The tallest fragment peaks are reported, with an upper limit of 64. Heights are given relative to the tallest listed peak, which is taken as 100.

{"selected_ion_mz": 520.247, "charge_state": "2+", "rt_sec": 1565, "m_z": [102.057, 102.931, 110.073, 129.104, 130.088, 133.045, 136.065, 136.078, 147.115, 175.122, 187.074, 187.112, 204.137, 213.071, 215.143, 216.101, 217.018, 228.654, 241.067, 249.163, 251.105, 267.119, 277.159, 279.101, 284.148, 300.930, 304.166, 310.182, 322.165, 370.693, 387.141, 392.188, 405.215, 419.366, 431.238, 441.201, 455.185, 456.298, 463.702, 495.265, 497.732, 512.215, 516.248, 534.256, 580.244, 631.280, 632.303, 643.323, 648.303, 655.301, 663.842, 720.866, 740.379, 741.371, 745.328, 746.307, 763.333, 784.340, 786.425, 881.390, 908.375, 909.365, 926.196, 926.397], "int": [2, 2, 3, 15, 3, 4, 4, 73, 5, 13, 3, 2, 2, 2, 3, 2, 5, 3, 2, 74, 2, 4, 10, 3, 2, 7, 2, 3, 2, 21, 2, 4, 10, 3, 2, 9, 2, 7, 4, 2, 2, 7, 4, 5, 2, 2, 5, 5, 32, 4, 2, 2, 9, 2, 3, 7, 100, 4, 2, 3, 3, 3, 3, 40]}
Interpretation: LYDNETER
Probability correct: 99%
Alternatives: none in contention
Chemical formula: C43H66N12O18 | Bond coverage: 7 of 7 | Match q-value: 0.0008 | Precursor neutral mass: 1038.479 Da
Peak identities: 763.333 = y6 | 249.163 = a2 | 136.078 = immonium Y | 926.397 = y7 | 648.303 = y5 | 175.122 = y1 | 277.159 = b2 | 405.215 = y3 | 746.307 = y6-NH3 | 534.256 = y4 | 463.702 = y7^2+ | 392.188 = b3 | 516.248 = y4-H2O | 279.101 = int YD | 745.328 = y6-H2O | 909.365 = y7-NH3 | 102.057 = immonium E | 251.105 = int YD-CO | 455.185 = y7-NH3^2+ | 304.166 = y2 | 631.280 = y5-NH3

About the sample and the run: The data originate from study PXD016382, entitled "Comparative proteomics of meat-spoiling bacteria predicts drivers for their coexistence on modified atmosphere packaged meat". Sample details: material: bacterial cells; medium: meat simulation medium; time: exponential growth phase. The enzyme used for digestion was trypsin. MS instrument: Q Exactive HF-X | fragmentation: HCD.